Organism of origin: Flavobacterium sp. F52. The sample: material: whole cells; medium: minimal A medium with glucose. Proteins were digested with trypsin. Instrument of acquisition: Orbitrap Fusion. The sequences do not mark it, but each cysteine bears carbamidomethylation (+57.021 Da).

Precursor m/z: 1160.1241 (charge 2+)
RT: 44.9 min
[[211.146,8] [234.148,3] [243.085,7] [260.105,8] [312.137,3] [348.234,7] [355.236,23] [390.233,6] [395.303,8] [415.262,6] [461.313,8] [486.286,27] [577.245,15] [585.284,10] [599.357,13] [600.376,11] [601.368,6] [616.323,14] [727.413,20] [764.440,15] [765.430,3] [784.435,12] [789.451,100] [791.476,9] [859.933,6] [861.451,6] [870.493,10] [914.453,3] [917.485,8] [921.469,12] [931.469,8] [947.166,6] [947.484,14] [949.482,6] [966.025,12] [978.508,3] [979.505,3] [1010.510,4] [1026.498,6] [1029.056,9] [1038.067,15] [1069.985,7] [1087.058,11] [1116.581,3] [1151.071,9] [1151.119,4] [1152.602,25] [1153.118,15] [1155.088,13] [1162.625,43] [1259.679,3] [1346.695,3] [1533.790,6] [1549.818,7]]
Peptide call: IMQLLQGYLDQNIPMTLISK, probability 0.90
Calculated mass: 2318.2378 Da | Error: -1.8 ppm | Bond coverage: 9 of 19 | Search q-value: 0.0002 | Residues the ladder does not order: I1-M2, Q3-L4, D10-I13, P14-I18, S19-K20
Ions assigned:
234.148	y2
599.357	b5
727.413	b6
784.435	b7
789.451	y7
917.485	y16++
947.484	b8
1029.056	y18-H2O++
1038.067	y18++
1151.119	precursor-H2O++
1259.679	y11